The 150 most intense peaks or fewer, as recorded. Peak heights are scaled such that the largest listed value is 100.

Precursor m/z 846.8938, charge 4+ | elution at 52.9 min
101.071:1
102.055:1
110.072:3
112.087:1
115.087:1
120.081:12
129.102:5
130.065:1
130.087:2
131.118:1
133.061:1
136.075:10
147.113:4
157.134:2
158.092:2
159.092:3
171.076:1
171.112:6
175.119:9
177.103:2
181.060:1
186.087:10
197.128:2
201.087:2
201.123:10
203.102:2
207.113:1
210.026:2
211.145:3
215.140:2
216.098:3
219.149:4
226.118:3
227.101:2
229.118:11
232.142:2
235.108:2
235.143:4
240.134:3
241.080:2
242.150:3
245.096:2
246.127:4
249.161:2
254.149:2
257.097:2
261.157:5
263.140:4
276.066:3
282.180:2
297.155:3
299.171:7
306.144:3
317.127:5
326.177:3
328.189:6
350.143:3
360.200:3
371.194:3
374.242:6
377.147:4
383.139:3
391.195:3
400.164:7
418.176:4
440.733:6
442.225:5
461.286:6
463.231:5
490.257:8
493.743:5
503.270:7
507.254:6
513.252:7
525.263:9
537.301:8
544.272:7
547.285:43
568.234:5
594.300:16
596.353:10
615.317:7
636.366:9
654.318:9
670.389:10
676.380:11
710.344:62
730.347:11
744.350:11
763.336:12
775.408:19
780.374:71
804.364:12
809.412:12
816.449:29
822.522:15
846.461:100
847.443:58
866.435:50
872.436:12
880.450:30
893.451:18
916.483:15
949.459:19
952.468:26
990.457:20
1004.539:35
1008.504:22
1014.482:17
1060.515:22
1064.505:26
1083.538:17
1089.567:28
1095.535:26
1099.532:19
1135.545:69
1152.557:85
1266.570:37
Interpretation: VAAEGLADSFM(ox)TFNTNYHDTGLFGVYGVTDR (prob. 90%)
Molecular formula: C150H218N38O50S; Precursor error: +1.7 ppm; Intensity explained: 17%; Bonds covered: 11 of 30; Measured neutral mass: 3383.546 Da
Marked peaks:
m/z 175.119: y1
m/z 391.195: y3
m/z 490.257: y4
m/z 547.285: y5
m/z 710.344: y6
m/z 809.412: y7
m/z 866.435: y8
m/z 507.254: y9++
m/z 804.364: y29++++
m/z 171.112: b2
m/z 242.150: b3
m/z 371.194: b4
m/z 158.092: y1-NH3
m/z 102.055: immonium E
m/z 110.072: immonium H
m/z 112.087: immonium R-NH3
m/z 120.081: immonium F
m/z 136.075: immonium Y

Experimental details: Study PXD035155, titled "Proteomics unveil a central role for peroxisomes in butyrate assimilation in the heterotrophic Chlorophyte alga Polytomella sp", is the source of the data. The sample under study is from Polytomella sp. SAG 198.80. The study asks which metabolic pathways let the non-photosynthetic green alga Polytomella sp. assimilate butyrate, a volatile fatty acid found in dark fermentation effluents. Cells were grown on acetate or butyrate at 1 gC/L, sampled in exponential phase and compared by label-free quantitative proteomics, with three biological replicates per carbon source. Recorded for this sample: strain: SAG 198.80; material: cells; medium: HBP medium with butyrate (1 gC/L); time: exponential growth phase. The digest was prepared with trypsin. Spectra from Q Exactive HF.